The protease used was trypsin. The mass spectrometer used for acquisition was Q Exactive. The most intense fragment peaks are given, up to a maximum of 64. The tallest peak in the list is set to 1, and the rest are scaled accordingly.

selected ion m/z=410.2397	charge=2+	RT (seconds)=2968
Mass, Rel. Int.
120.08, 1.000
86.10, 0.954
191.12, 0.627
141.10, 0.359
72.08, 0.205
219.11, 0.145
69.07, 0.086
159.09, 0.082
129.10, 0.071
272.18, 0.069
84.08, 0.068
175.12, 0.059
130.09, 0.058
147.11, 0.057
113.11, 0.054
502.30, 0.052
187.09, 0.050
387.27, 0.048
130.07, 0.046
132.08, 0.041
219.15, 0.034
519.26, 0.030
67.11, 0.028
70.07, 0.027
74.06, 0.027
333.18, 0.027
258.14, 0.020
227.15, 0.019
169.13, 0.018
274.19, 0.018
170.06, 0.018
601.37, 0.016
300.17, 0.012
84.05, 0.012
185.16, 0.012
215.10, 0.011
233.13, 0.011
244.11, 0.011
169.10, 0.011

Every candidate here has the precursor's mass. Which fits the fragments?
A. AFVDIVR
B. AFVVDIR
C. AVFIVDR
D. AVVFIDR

A, which is AFVDIVR. Per candidate, the matched b and y ions number 6 for A, 4 for B, 2 for C and 1 for D.

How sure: secure, 99%
Annotated peaks:
72.08 → imm(V)
86.10 → imm(L/I)
120.08 → imm(F)
175.12 → y1
191.12 → a2
215.10 → internal-VD
219.11 → b2
274.19 → y2
300.17 → b3-H2O
387.27 → y3
502.30 → y4
601.37 → y5